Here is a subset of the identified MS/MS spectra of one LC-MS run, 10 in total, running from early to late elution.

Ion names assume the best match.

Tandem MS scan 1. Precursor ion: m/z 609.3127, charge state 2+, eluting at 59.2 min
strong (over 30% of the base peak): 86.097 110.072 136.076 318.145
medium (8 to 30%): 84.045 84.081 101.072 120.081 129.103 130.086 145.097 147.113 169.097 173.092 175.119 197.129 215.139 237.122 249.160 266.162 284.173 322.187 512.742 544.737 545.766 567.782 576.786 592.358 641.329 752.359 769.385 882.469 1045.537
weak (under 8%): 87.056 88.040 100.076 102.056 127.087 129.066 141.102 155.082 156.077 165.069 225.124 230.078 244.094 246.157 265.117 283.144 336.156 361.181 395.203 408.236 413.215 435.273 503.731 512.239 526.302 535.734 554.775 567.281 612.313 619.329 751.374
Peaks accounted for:
- y_1 +K, 147.113
- y_2 +H, 284.173
- y_3 +E, 413.215
- y_4 +L, 526.302
- y_5 +D, 641.329
- y_6 +Q, 769.385
- y_7 +I, 882.469
- y_8 +Y, 1045.537
- b_2 +AT, 173.092
- b_3 +Y, 336.156
- y_1-18, 129.103
- y_1-17, 130.086
- y_2-18, 266.162
- y_3-18, 395.203
- y_6-18, 751.374
- y_6-17, 752.359
- b_2-18, 155.082
- b_3-18, 318.145
- a_2, 145.097
- internal TY-28, 237.122
- internal QD, 244.094
- internal TY, 265.117
- immonium E-18, 84.045
- immonium K-17, 84.081
- immonium L/I, 86.097
- immonium D, 88.040
- immonium Q, 101.072
- immonium E, 102.056
- immonium H, 110.072
- immonium Y, 136.076
Candidate peptides:
1. ATYIQDLEHK | very high, 99%
Modifications: none
Formula: C54H84N14O18
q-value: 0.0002
Stretches of unproven order: A1-T2

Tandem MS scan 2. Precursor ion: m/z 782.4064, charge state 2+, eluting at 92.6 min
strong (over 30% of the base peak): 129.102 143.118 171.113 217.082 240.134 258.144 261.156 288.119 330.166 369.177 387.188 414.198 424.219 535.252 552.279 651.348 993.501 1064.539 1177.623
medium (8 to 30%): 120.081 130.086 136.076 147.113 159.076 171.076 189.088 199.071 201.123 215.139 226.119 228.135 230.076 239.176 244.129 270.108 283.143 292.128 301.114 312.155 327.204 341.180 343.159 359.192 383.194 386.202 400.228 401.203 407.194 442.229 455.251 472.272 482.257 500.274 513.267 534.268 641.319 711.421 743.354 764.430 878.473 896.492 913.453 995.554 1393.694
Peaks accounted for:
- y_1 +K, 147.113
- y_2 +N, 261.156
- y_3 +Y, 424.219
- y_4 +Q, 552.279
- y_5 +V, 651.348
- y_6 +I, 764.430
- y_7 +N, 878.473
- y_8 +D, 993.501
- y_9 +A, 1064.539
- y_10 +I, 1177.623
- y_12 +SE, 1393.694
- b_2 +VA, 171.113
- b_3 +S, 258.144
- b_4 +E, 387.188
- b_5 +I, 500.274
- y_1-18, 129.102
- y_1-17, 130.086
- y_2-17, 244.129
- y_3-17, 407.194
- y_4-18, 534.268
- y_4-17, 535.252
- b_3-18, 240.134
- b_4-18, 369.177
- b_5-18, 482.257
- a_2, 143.118
- a_4, 359.192
- internal AS, 159.076
- internal SE-28, 189.088
- internal SE-18, 199.071
- internal SE, 217.082
- internal NI, 228.135
- internal DN, 230.076
- internal ASE-18, 270.108
- internal ASE, 288.119
- internal QY, 292.128
- internal ADN, 301.114
- internal SEI-18, 312.155
- internal NIV, 327.204
- internal SEI, 330.166
- internal DNI, 343.159
- internal ASEI, 401.203
- internal IADN, 414.198
- internal DNIV, 442.229
- immonium Y, 136.076
Candidate peptides:
1. VASEIADNIVQYNK | very high, 99%
Modifications: none
Formula: C68H110N18O24
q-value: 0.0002
Stretches of unproven order: V1-A2

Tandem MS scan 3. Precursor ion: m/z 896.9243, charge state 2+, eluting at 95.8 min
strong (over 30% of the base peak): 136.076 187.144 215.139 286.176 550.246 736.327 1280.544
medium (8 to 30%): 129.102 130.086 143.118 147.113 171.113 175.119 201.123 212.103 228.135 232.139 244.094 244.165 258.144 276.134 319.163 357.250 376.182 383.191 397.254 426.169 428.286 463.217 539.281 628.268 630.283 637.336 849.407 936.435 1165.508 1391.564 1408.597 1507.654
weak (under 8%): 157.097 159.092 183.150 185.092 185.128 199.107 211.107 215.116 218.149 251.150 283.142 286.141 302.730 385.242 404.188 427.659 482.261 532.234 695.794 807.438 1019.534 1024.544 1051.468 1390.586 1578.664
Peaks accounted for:
- y_1 +K, 147.113
- y_3 +GD, 319.163
- y_4 +G, 376.182
- y_5 +S, 463.217
- y_6 +S, 550.246
- y_7 +W, 736.327
- y_8 +L, 849.407
- y_9 +S, 936.435
- y_10 +D, 1051.468
- y_11 +N, 1165.508
- y_12 +D, 1280.544
- y_13 +Q, 1408.597
- y_14 +V, 1507.654
- b_2 +TL, 215.139
- b_3 +A, 286.176
- b_4 +V, 385.242
- y_1-18, 129.102
- y_1-17, 130.086
- y_6-18, 532.234
- y_13-18, 1390.586
- y_13-17, 1391.564
- y_13-18^2+, 695.794
- a_2, 187.144
- a_4, 357.250
- internal AV-28, 143.118
- internal AV, 171.113
- internal LA, 185.128
- internal SL, 201.123
- internal VQ, 228.135
- internal QD, 244.094
- immonium W, 159.092
Candidate peptides:
1. TLAVQDNDSLWSSGGDK | very high, 99%
Modifications: none
Formula: C75H117N21O30
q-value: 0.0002
Stretches of unproven order: T1-L2, G15-D16

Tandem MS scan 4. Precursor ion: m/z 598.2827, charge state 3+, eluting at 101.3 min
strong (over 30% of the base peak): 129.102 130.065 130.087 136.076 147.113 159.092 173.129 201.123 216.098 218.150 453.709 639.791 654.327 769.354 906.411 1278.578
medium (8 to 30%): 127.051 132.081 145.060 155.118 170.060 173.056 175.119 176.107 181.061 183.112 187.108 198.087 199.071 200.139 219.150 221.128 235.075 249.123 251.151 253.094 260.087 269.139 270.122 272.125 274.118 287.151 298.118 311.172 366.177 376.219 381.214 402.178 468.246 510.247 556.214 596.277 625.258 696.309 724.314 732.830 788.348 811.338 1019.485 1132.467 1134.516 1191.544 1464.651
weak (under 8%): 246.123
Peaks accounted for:
- y_1 +K, 147.113
- y_2 +A, 218.150
- y_3 +Y, 381.214
- y_4 +S, 468.246
- y_5 +W, 654.327
- y_6 +D, 769.354
- y_7 +H, 906.411
- y_7^2+, 453.709
- y_8 +L, 1019.485
- y_8^2+, 510.247
- y_9 +D, 1134.516
- y_10 +G, 1191.544
- y_10^2+, 596.277
- y_11 +S, 1278.578
- y_11^2+, 639.791
- y_12 +W, 1464.651
- y_12^2+, 732.830
- b_2 +IS, 201.123
- b_13^2+, 788.348
- y_1-18, 129.102
- y_1-17, 130.087
- y_2-18, 200.139
- y_12-17^2+, 724.314
- b_2-18, 183.112
- b_3-18, 311.172
- a_2, 173.129
- internal SG-18, 127.051
- internal SG, 145.060
- internal GD, 173.056
- internal SQ-18, 198.087
- internal SQ, 216.098
- internal WS-28, 246.123
- internal LH, 251.151
- internal HD, 253.094
- internal SGD, 260.087
- internal WS, 274.118
- internal DLH, 366.177
- internal SQW, 402.178
- immonium Y, 136.076
- immonium W, 159.092
Candidate peptides:
1. ISQWSGDLHDWSYAK | very high, 99%
Modifications: none
Formula: C82H113N21O25
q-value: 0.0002
Stretches of unproven order: I1-S2

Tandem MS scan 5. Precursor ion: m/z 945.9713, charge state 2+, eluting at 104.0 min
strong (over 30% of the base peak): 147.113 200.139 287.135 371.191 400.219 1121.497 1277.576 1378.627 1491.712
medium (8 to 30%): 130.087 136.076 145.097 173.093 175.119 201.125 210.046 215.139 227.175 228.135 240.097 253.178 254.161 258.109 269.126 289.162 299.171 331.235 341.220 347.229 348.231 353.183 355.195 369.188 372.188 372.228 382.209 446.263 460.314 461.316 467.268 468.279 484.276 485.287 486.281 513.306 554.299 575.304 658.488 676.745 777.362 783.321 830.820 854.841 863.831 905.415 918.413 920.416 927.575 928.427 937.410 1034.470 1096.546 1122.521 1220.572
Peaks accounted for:
- y_1 +K, 147.113
- y_3 +LA, 331.235
- y_4 +D, 446.263
- y_5 +E, 575.304
- y_7 +SD, 777.362
- y_8 +Q, 905.415
- y_9 +E, 1034.470
- y_10 +S, 1121.497
- y_11 +V, 1220.572
- y_12 +G, 1277.576
- y_13 +T, 1378.627
- y_14 +L, 1491.712
- b_2 +TA, 173.093
- b_3 +N, 287.135
- b_4 +L, 400.219
- b_5 +L, 513.306
- y_1-17, 130.087
- y_2-18, 200.139
- y_2-17, 201.125
- b_3-18, 269.126
- b_4-18, 382.209
- b_11-18, 1096.546
- a_2, 145.097
- internal LT, 215.139
- internal LL, 227.175
- internal NL, 228.135
- internal EQ-18, 240.097
- internal EQ, 258.109
- internal ANL, 299.171
- internal NLL, 341.220
Candidate peptides:
1. TANLLTGVSEQSDEDLAK | very high, 99%
Modifications: none
Formula: C78H131N21O33
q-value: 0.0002
Stretches of unproven order: T1-A2, S12-D13, L16-A17

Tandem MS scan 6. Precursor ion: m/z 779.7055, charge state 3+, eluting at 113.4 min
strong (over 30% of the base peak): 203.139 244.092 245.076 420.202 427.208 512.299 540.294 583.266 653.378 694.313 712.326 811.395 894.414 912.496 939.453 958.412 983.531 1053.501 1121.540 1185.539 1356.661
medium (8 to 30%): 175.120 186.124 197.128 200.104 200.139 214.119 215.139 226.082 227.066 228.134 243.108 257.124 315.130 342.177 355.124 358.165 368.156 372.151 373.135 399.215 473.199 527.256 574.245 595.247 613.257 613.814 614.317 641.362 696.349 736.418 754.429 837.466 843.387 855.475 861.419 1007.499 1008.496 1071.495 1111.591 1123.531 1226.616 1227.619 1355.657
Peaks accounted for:
- y_1 +R, 175.120
- y_4 +GGM, 420.202
- y_5 +Y, 583.266
- y_6 +I, 696.349
- y_7 +M[+15.9949], 843.387
- y_8 +D, 958.412
- y_9 +I, 1071.495
- y_10 +N, 1185.539
- b_3 +TEH, 368.156
- b_6 +GST, 613.257
- b_7 +V, 712.326
- b_8 +V, 811.395
- b_9 +Q, 939.453
- b_10 +N, 1053.501
- b_10^2+, 527.256
- y_8-64, 894.414
- y_9-64, 1007.499
- y_10-64, 1121.540
- b_6-18, 595.247
- b_7-18, 694.313
- internal VQN, 342.177
- y_9-64 iso1, 1008.496
Candidate peptides:
1. TEHGSTVVQNVNIDM[+15.9949]IYGGMR | very high, 99%
Modifications: oxidation on M15
Formula: C97H157N29O34S2
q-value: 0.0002
Stretches of unproven order: T1-H3, G4-T6, G18-M20

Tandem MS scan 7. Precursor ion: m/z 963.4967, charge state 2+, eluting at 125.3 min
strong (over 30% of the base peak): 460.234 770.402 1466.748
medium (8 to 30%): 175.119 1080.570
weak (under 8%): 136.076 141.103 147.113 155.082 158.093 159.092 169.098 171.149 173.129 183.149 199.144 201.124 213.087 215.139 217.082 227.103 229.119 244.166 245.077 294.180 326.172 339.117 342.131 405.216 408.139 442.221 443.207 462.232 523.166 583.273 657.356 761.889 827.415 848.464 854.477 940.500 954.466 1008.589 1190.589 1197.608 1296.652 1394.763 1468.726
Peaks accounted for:
- y_1 +R, 175.119
- y_4 +PGM, 460.234
- y_11^2+, 657.356
- y_13^2+ +PE, 770.402
- b_2 +SL, 201.124
- b_13, 1466.748
- y_1-17, 158.093
- y_4-18, 442.221
- y_4-17, 443.207
- y_7-17, 827.415
- y_8-17, 940.500
- y_10-17, 1197.608
- y_13-17^2+, 761.889
- a_2, 173.129
- a_3, 244.166
- internal PG, 155.082
- internal DP, 213.087
- internal PE, 227.103
- internal EV, 229.119
- internal PEV, 326.172
- internal DPE, 342.131
- internal PEVQE, 583.273
Candidate peptides:
1. SLADPEVQEILRDPGMR | high, 90%
Modifications: none
Formula: C81H136N24O28S
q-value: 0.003
Stretches of unproven order: S1-L2, A3-D4, P5-E6, V7-D13, P14-M16

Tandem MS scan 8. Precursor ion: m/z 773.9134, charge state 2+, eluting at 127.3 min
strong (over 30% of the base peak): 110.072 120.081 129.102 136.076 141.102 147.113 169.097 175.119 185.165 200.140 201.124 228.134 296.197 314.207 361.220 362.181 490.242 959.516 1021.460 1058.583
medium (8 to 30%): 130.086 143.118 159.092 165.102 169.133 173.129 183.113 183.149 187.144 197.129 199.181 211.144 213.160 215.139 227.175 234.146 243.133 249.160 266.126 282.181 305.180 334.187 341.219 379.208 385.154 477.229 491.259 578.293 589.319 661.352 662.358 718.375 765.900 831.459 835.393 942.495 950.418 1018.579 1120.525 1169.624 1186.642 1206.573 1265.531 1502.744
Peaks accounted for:
- y_1 +K, 147.113
- y_2 +S, 234.146
- y_3 +A, 305.180
- y_4 +W, 491.259
- y_5 +S, 578.293
- y_7 +QE, 835.393
- y_8 +D, 950.418
- y_9 +A, 1021.460
- y_10 +V, 1120.525
- b_2 +LS, 201.124
- b_3 +L, 314.207
- y_1-18, 129.102
- y_1-17, 130.086
- b_2-18, 183.113
- b_3-18, 296.197
- a_2, 173.129
- immonium W, 159.092
Candidate peptides:
1. LSLLVADQESWASK | very high, 99%
Modifications: none
Formula: C69H111N17O23
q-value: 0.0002
Stretches of unproven order: L1-S2, Q8-E9

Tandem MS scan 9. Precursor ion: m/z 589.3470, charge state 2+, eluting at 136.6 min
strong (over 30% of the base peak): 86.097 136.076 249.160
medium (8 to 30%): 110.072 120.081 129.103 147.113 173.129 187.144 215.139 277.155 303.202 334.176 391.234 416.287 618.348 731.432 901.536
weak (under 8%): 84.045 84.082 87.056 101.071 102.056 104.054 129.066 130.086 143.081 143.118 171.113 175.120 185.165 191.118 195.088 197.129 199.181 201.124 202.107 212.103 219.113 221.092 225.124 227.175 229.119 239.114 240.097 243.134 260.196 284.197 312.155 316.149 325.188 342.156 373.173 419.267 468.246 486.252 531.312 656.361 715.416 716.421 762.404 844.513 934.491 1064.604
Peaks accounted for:
- y_1 +K, 147.113
- y_3 +GV, 303.202
- y_4 +I, 416.287
- y_5 +D, 531.312
- y_6 +S, 618.348
- y_7 +L, 731.432
- y_8 +L, 844.513
- y_9 +G, 901.536
- y_10 +Y, 1064.604
- b_2 +IY, 277.155
- b_3 +G, 334.176
- b_7, 762.404
- y_1-18, 129.103
- y_1-17, 130.086
- a_2, 249.160
- internal GL-28, 143.118
- internal GL, 171.113
- internal LS-28, 173.129
- internal LL-28, 199.181
- internal LS, 201.124
- internal YG, 221.092
- internal LL, 227.175
- internal DI, 229.119
- internal GLL, 284.197
- internal LSD, 316.149
- internal SDIG, 373.173
- immonium K-17, 84.082
- immonium L/I, 86.097
- immonium Y, 136.076
Candidate peptides:
1. IYGLLSDIGVK | very high, 99%
Modifications: none
Formula: C55H92N12O16
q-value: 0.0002
Stretches of unproven order: G9-V10

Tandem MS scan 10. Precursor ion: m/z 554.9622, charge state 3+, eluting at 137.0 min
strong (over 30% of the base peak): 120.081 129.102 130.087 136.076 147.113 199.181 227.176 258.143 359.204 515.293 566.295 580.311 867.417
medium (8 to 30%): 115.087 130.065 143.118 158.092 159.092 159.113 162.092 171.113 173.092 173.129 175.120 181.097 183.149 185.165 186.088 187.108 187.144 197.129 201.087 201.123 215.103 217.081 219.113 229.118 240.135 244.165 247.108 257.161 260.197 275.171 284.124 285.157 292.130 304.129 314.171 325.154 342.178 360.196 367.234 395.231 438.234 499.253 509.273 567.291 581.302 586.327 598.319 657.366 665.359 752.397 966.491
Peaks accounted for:
- y_1 +K, 147.113
- y_2 +Q, 275.171
- y_3 +Y, 438.234
- y_4 +A, 509.273
- y_5 +G, 566.295
- y_6 +V, 665.359
- y_7 +S, 752.397
- y_8 +D, 867.417
- y_9 +V, 966.491
- b_2 +EA, 201.087
- b_3 +L, 314.171
- b_6 +VNA, 598.319
- y_1-18, 129.102
- y_1-17, 130.087
- y_2-18, 257.161
- y_2-17, 258.143
- b_4-18, 395.231
- b_6-18, 580.311
- a_2, 173.092
- internal VNA, 285.157
- internal GAY, 292.130
- immonium Y, 136.076
Candidate peptides:
1. EALVNAVVDSVGAYQK | very high, 99%
Modifications: none
Formula: C73H119N19O25
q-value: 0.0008
Stretches of unproven order: E1-A2, V4-A6

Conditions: The study covers Caenorhabditis elegans and Homo sapiens. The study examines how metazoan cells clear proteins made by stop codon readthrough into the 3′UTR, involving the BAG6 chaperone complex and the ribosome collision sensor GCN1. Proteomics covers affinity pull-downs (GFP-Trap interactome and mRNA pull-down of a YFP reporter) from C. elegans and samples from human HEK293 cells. Enzyme used for proteolysis: trypsin. Instrument and fragmentation method: Q Exactive HF, HCD.